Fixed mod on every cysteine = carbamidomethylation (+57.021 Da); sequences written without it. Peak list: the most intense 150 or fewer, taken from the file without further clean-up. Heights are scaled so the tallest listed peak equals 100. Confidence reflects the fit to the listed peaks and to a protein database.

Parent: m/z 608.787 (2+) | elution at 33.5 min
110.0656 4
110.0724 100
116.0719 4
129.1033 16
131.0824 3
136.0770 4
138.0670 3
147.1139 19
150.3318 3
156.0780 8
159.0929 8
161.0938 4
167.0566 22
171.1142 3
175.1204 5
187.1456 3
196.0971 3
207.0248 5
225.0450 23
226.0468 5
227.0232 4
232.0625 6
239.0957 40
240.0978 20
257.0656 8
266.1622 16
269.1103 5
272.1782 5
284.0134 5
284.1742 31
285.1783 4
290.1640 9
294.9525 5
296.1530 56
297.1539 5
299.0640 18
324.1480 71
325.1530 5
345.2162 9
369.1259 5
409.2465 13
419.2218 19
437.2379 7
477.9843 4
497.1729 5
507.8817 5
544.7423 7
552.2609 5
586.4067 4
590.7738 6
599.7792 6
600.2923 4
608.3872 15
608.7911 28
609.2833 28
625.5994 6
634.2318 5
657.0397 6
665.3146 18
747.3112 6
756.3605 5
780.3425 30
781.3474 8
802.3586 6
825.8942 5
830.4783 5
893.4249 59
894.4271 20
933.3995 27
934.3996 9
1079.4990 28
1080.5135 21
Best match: HWLN[+0.9840]SYMHK
Confidence: near certain, 99%
Matched intensity: 62%; Protein: Tuberoinfundibular peptide of 39 residues (PTH2, Q96A98); Residues: 85-93; Protein's organism: Homo sapiens; Observed mass: 1215.559 Da
Explained peaks:
  110.0724 H immonium
  324.1480 b2+
  893.4249 y7+
  296.1530 a2+
  284.1742 y2+
  780.3425 y6+
  608.7911 precursor++
  1079.4990 y8+
  933.3995 b7+
  894.4271 y7+ isotope
  419.2218 b3-H2O+
  147.1139 y1+
  665.3146 y5+
  266.1622 y2-H2O+
  129.1033 y1-H2O+
  934.3996 b7+ isotope
  159.0929 W immonium
  781.3474 y6+ isotope
  437.2379 b3+
  802.3586 b6+
  599.7792 precursor-H2O++
  297.1539 a2+ isotope
  497.1729 internal-N[+0.9840]SYM
  552.2609 b4+
  325.1530 b2+ isotope
  269.1103 internal-MH
  285.1783 y2+ isotope
  136.0770 Y immonium

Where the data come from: The biological source of the sample is Homo sapiens. The peptides come from proteins digested with trypsin. Fragmentation by HCD.